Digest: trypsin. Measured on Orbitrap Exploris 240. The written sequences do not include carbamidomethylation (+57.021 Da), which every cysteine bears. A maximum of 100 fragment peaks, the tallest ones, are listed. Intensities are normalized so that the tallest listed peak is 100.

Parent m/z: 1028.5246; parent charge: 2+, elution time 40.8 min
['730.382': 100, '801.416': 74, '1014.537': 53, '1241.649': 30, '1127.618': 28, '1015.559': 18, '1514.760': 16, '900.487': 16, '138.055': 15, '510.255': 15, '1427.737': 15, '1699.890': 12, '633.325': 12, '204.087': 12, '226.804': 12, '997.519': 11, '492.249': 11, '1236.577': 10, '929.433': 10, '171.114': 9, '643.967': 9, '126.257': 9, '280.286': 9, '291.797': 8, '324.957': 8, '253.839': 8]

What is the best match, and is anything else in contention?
{"LDQGQSWNINVAPGTTQAR": "fairly confident"}

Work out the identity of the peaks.
633.325  y6
730.382  y7 +P
801.416  y8 +A
900.487  y9 +V
1014.537  y10 +N
1127.618  y11 +I
1241.649  y12 +N
1427.737  y13 +W
1514.760  y14 +S
997.519  y10-17

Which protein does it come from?
Thaumatin-like protein (E3SU11), residues 49 to 67.

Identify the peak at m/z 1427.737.
That peak, m/z 1427.737, is y13: the last 13 residues (WNINVAPGTTQAR), charge 1+.

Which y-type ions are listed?
y6, y7, y8, y9, y10, y11, y12, y13 and y14.

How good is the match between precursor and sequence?
The error is +10.3 ppm, given a calculated m/z of 1028.5140.